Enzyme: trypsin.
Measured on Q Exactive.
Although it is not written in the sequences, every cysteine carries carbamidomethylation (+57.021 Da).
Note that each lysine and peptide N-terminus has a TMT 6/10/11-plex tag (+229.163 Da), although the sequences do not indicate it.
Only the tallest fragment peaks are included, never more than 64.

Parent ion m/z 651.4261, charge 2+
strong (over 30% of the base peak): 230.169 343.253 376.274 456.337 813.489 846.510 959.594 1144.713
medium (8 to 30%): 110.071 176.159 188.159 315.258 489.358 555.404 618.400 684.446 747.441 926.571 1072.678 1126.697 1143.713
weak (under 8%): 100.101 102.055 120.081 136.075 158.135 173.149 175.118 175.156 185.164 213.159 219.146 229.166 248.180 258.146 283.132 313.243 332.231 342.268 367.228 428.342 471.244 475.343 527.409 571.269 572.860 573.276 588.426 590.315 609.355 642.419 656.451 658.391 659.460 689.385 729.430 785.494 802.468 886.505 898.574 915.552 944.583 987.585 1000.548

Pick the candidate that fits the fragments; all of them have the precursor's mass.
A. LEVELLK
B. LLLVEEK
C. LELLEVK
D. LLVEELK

Choice D, LLVEELK. Tally of matched b and y ions: 6 for A, 6 for B, 5 for C and 12 for D.

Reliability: 0.99
Fragment ions: {"imm(E)": 102.06, "internal LV-CO": 185.16, "internal LV": 213.16, "tag ion": 230.17, "a1": 315.26, "b1": 343.25, "y1": 376.27, "a2": 428.34, "b2": 456.34, "internal LVEE": 471.24, "y2": 489.36, "a3": 527.41, "b3": 555.40, "y3": 618.40, "parent-H2O++": 642.42, "a4": 656.45, "b4": 684.45, "y4-H2O": 729.43, "y4": 747.44, "a5": 785.49, "b5": 813.49, "y5": 846.51, "a6": 898.57, "b6": 926.57, "y6": 959.59}